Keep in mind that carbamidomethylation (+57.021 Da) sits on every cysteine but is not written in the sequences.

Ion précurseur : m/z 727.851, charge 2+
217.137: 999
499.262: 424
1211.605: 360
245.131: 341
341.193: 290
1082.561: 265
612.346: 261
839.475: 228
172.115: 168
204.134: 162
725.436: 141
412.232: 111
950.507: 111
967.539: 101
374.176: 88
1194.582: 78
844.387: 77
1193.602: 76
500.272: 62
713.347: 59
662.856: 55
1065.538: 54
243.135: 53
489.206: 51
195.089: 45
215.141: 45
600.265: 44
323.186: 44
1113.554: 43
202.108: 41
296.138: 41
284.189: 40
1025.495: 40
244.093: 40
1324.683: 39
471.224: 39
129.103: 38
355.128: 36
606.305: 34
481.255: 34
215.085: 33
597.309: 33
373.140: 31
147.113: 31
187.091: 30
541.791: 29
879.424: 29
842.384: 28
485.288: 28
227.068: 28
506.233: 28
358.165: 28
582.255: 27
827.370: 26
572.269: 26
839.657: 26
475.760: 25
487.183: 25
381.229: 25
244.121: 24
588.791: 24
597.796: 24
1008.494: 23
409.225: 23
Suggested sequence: no confident match
Neutral mass: 1453.687 Da

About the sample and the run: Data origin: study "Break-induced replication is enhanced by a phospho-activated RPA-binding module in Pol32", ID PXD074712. The study's record names Escherichia coli and Saccharomyces cerevisiae. Sample details: material: recombinant Trx-Pol32 RBM (aa 248-264) fusion protein expressed in E. coli; treatment: in vitro kinase reaction with TAP-tagged Cdc5. The peptides result from digestion with trypsin. Measured on Orbitrap Exploris 480 (HCD).